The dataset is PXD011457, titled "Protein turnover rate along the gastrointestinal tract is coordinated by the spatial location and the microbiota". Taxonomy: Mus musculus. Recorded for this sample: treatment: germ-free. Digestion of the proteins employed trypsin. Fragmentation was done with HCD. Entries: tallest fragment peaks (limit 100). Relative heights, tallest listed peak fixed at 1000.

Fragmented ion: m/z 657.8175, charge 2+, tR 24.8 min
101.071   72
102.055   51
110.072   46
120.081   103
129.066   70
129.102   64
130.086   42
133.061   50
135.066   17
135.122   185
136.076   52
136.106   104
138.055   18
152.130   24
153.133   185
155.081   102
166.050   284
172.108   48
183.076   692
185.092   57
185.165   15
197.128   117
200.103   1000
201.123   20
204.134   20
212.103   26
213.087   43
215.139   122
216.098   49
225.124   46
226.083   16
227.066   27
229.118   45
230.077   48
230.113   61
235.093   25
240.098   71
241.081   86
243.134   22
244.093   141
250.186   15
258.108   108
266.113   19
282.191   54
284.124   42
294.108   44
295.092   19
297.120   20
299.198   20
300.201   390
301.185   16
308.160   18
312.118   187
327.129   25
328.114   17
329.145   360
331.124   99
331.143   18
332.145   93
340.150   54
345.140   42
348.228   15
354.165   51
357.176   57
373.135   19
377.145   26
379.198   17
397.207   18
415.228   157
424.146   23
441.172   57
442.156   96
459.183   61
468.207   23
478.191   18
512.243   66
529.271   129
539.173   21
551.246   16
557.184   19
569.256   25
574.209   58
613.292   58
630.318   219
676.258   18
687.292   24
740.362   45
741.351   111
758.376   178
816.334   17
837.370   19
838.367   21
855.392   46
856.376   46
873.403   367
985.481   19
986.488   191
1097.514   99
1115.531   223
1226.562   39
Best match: AQEIDQTNDFK[Label:13C(6)], probability 0.99
Molecular formula: C49[13C]6H85N15O22
Error: +0.7 ppm
From protein: Isovaleryl-CoA dehydrogenase, mitochondrial (Ivd, Q9JHI5)
Position in protein: 66-76
Precursor neutral mass: 1313.620 Da
Order taken from the database: A1-Q2
Assignments:
200.103: b2
183.076: b2-17
300.201: y2
873.403: y7
329.145: b3
1115.531: y9
630.318: y5
986.488: y8
312.118: b3-17
135.122: y1-18
153.133: y1
758.376: y6
415.228: y3
244.093: internal-DQ
529.271: y4
215.139: internal-EI-28
741.351: y6-17
258.108: internal-QE
136.106: y1-17
120.081: imm(F)
331.124: internal-TND
1097.514: y9-18
101.071: imm(Q)
240.098: internal-QE-18
512.243: y4-17
459.183: internal-DQTN
230.113: internal-QT
613.292: y5-17
357.176: internal-IDQ
282.191: y2-18
102.055: imm(E)
216.098: internal-TN
230.077: internal-ND
172.108: a2
225.124: internal-EI-18
856.376: y7-17
855.392: y7-18
229.118: internal-ID
740.362: y6-18
345.140: internal-DQT
1226.562: y10-17
212.103: internal-QT-18
377.145: internal-NDF
327.129: internal-DQT-18
243.134: internal-EI
201.123: internal-ID-28
478.191: internal-TNDF